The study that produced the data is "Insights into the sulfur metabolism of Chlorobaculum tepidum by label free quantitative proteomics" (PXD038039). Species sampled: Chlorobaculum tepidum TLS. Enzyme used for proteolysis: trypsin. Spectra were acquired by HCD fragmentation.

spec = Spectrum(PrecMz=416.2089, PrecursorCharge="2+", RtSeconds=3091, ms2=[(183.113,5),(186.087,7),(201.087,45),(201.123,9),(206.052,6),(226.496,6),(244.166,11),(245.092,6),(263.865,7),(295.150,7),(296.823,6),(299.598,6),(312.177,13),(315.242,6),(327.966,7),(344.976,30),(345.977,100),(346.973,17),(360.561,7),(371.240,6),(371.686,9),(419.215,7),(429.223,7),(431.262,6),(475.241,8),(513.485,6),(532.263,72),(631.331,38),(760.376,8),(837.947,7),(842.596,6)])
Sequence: AEVGYHR
Reliability: confident
Other contenders: n/a
Monoisotopic mass: 830.4035 Da | Precursor mass error: -0.3 ppm | Share of listed intensity explained: 42% | Bond coverage: 5 of 6 | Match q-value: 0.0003 | From protein: Hemagglutinin-related protein (CT0068, Q8KGA0) | Residues: 92-98 | Observed mass: 830.403 Da | Cleavage: one end was not made by the enzyme | Order not fixed by the main ion series: H6-R7
Fragment annotation:
532.263,y4
201.087,b2
631.331,y5
312.177,y2
371.686,y6-H2O(2+)
760.376,y6
475.241,y3
295.150,y2-NH3